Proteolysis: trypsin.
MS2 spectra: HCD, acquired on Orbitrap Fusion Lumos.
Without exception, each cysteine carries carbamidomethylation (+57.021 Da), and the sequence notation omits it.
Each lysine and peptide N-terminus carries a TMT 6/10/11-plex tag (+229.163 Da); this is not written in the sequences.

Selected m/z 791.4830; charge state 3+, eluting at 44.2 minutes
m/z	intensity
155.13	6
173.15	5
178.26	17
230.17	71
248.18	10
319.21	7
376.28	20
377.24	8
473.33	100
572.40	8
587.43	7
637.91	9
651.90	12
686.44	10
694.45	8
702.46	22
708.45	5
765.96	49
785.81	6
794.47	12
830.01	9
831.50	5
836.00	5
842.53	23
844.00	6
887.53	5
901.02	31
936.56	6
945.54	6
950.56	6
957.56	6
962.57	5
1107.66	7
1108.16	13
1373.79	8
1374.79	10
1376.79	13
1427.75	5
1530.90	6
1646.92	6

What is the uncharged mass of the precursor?
Mass (neutral) 2371.427 Da, computed as (m/z − 1.00728) × 3.

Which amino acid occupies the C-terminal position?
The residue is lysine (K).

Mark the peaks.
y1 at 376.28, y2 at 473.33, y3 at 572.40, y4 at 686.44, y6 at 842.53, y7 at 957.56, y11²⁺ at 836.00, b1 at 587.43, b2 at 702.46, b3 at 831.50, b4 at 945.54, b5²⁺ at 651.90, b6²⁺ at 708.45, b7 at 1530.90, b7²⁺ at 765.96, b8²⁺ at 794.47, b9²⁺ at 844.00, b10²⁺ at 901.02, b11²⁺ at 950.56, precursor-NH3³⁺ at 785.81, intact tag at 230.17

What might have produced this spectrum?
{"KDENKIDGVNVPK": "almost certain"}

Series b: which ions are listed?
b1, b2, b3, b4, b5, b6, b7, b8, b9, b10 and b11.

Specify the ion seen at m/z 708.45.
The signal at m/z 708.45 corresponds to b6²⁺, namely the first 6 residues (KDENKI), charge 2+.

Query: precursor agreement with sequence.
The calculated m/z equals 791.4822; accordingly, the error equals +1.1 ppm.